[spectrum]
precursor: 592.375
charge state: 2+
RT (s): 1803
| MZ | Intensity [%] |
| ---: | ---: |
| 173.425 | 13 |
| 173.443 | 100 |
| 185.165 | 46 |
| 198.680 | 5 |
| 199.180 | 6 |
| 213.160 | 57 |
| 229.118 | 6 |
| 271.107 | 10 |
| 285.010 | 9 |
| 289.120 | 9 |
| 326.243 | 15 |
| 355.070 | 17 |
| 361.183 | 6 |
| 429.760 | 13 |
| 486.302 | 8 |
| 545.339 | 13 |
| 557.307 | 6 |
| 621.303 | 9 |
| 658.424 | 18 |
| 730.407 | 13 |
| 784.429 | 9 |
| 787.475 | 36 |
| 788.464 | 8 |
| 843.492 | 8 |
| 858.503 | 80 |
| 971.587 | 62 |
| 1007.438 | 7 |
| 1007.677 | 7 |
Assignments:
| m/z | ion |
|---|---|
| 545.339 | y_4 |
| 658.424 | y_5 |
| 858.503 | y_7 |
| 429.760 | y_7²⁺ |
| 971.587 | y_8 |
| 486.302 | y_8²⁺ |
| 213.160 | b_2 |
| 326.243 | b_3 |
| 185.165 | a_2 |
Peptide candidates:
1. VLIAELIREK - 99%
Molecular formula: C54H98N14O15
Monoisotopic mass: 1182.7336 Da
Matched intensity: 52%
Backbone bonds with an ion: 4 of 9
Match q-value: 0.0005
Organism: Clostridioides difficile
Neutral mass: 1182.735 Da
Order not fixed by the main ion series: V1-L2, A4-E5, I7-K10

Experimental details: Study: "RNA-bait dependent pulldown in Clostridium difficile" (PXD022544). Sample source (organism): Clostridioides difficile 630. RNA-binding proteins of Clostridium difficile strain 630 were captured from cell lysate with biotinylated bait RNAs on streptavidin beads and identified by mass spectrometry. Protease used: trypsin. Spectra were recorded on Orbitrap Fusion using HCD fragmentation.